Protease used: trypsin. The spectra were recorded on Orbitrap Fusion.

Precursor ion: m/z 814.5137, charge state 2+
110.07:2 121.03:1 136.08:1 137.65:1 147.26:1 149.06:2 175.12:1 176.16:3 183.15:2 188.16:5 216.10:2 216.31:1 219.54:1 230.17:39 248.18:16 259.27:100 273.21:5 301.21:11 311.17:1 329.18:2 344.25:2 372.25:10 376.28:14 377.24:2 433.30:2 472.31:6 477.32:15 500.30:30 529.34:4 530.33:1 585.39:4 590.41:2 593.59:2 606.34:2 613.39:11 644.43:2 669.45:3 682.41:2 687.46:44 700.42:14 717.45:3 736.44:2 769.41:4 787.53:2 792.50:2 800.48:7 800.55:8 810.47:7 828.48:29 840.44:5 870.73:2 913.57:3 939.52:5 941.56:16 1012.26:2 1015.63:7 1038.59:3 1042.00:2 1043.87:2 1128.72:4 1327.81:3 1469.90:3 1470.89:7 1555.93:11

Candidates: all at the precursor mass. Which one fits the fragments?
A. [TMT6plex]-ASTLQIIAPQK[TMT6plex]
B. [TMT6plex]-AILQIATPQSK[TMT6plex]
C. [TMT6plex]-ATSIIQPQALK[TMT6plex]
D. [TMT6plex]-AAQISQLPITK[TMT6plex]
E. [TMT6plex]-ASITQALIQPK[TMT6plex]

Option: D; peptide: [TMT6plex]-AAQISQLPITK[TMT6plex].

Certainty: 0.99
Assigned peaks:
376.28,y1
477.32,y2
590.41,y3
687.46,y4
800.55,y5
1015.63,y7
1128.72,y8
1327.81,y10
301.21,b1
372.25,b2
500.30,b3
613.39,b4
700.42,b5
828.48,b6
941.56,b7
669.45,y4-H2O
682.41,b5-H2O
810.47,b6-H2O
273.21,a1
344.25,a2
472.31,a3
585.39,a4
800.48,a6
913.57,a7
216.10,internal SQ
311.17,internal QIS-H2O
329.18,internal QIS
230.17,cleaved tag